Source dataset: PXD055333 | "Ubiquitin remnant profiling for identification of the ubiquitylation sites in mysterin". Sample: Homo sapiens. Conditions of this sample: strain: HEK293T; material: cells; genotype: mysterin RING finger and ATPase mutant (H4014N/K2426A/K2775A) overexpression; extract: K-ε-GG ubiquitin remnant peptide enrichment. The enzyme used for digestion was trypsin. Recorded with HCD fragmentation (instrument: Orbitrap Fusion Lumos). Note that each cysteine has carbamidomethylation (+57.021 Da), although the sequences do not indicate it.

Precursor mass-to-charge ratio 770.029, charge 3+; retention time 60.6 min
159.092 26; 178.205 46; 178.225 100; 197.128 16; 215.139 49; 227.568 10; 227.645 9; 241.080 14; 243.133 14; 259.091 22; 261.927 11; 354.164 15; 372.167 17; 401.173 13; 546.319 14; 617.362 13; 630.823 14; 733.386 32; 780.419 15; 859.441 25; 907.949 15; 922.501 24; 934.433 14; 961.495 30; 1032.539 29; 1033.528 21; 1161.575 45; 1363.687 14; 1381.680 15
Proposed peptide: EIEEESETTVEADLTDK(gg)QK - moderate or EIEEESETTVEADLTDKQK(gg) - very low
From protein: Metastasis-associated protein MTA3 (MTA3, Q9BTC8); Location: 65-83; Organism: Homo sapiens; Neutral mass: 2307.065 Da
Fragment annotation (top candidate): 733.386 is y_5 | 961.495 is y_7 | 1032.539 is y_8 | 1161.575 is y_9 | 630.823 is y_10^2 | 243.133 is b_2 | 354.164 is b_3-18 | 215.139 is a_2